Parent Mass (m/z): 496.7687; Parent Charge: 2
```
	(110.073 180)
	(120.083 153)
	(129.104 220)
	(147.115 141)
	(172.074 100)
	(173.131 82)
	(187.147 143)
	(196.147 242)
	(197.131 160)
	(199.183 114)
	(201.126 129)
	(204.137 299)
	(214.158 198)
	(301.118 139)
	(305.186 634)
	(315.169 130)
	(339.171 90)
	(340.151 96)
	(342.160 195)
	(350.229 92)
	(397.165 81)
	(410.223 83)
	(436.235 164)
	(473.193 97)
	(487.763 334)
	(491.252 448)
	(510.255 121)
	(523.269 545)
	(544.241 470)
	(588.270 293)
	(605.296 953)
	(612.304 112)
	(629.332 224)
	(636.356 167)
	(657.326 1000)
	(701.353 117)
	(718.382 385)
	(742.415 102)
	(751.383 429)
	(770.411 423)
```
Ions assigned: 436.235 is y4; 523.269 is y5 +S; 636.356 is y6 +I; 751.383 is y7 +D; 339.171 is b3-H2O; 340.151 is b3-NH3; 214.158 is a2; 487.763 is parent-H2O++; 120.083 is imm F
Peptide candidates: {"QIDISGFGR": 0.98}
Mods: none; Calculated mass: 991.5087 Da; Mass error: +14.2 ppm; Explained intensity: 22%; Observed mass: 991.523 Da; Order not fixed by the main ion series: Q1-I2, G6-R9

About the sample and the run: Sample details: material: bacterial cells; medium: meat simulation medium; time: exponential growth phase. Protein cleavage by trypsin. Note that the data were acquired on Q Exactive HF-X with HCD fragmentation.